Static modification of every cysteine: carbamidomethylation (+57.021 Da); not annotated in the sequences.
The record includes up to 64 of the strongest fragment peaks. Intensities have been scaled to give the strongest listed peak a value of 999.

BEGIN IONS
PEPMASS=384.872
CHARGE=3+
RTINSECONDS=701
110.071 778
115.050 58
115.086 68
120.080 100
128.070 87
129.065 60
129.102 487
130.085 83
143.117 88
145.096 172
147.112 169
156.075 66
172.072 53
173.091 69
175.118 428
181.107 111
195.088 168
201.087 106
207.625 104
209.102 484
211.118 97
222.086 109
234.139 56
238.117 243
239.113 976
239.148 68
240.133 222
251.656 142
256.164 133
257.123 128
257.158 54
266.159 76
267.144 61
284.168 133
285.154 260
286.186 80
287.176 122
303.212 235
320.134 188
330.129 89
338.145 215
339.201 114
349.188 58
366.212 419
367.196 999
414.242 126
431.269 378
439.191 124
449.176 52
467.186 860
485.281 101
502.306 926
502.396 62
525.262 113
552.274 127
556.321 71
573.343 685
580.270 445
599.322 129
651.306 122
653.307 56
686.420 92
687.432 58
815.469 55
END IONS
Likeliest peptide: HAEELAAQKR
Assignment confidence: 99%
Formula: C48H81N17O16
Monoisotopic mass: 1151.6047 Da
Matched intensity: 55%
Bond coverage: 8 of 9
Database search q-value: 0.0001
Species: Homo sapiens
Measured neutral mass: 1151.594 Da
Peak labels:
imm(H): 110.071
int. AE-CO: 173.091
y1: 175.118
a2: 181.107
int. AE: 201.087
y3-NH3++: 207.625
b2: 209.102
y4++: 251.656
int. LAA: 256.164
int. QK: 257.158
y2-NH3: 286.186
y5++: 287.176
y2: 303.212
b3-H2O: 320.134
int. AEE: 330.129
b3: 338.145
y3-NH3: 414.242
y3: 431.269
a4: 439.191
b4-H2O: 449.176
b4: 467.186
y4-NH3: 485.281
y4: 502.306
a5: 552.274
y5-NH3: 556.321
y5: 573.343
b5: 580.270
b6: 651.306
y6: 686.420
y7: 815.469

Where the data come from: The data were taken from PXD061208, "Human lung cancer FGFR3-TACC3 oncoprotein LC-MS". The sample material stems from Homo sapiens. Sample conditions: strain: A549; material: cell lysate immunoprecipitate; extract: anti-FLAG immunoprecipitation. enzyme=trypsin. Instrument = Orbitrap Exploris 480; fragmentation = HCD.